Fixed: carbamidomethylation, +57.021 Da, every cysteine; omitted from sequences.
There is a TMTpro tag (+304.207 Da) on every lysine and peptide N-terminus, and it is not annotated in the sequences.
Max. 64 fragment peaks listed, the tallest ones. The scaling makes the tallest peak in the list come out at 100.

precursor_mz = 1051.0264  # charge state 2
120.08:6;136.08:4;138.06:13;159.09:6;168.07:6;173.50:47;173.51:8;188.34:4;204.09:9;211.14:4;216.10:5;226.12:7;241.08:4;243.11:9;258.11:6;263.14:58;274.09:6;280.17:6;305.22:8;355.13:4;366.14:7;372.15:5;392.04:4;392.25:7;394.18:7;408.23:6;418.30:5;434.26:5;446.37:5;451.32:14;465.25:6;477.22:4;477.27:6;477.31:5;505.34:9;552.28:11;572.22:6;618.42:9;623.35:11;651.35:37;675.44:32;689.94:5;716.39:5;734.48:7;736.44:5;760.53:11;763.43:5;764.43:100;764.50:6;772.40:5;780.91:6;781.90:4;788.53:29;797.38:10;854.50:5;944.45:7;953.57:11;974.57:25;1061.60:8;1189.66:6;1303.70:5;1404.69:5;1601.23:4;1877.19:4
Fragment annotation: 263.14: y2 +PF | 394.18: y3 +M | 465.25: b1 +C | 552.28: b2 +S | 651.35: b3 +V | 764.43: b4 +L | 974.57: b6 +PL | 1061.60: b7 +S | 1189.66: b8 +Q | 1303.70: b9 +N | 623.35: a3 | 736.44: a4 | 211.14: internal LP | 216.10: internal SQ | 243.11: internal QN | 258.11: internal QE | 372.15: internal NQE | 120.08: imm F | 305.22: tag ion
Peptide matches:
1. CSVLPLSQNQEFMPF (99%)
Modifications: only the fixed ones
Chemical formula: C88[13C]7H146N20[15N]2O27S2
Mass error: +1.8 ppm
Backbone bonds with an ion: 10 of 14
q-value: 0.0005
Organism: Mus musculus
Precursor neutral mass: 2100.038 Da
Order not shown by the fragments: P5-L6, Q10-F12, P14-F15

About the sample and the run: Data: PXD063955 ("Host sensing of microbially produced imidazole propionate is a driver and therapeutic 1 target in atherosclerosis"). Organism of origin: Mus musculus. For digestion, trypsin was used. The instrument was Orbitrap Fusion, and the fragmentation method was HCD.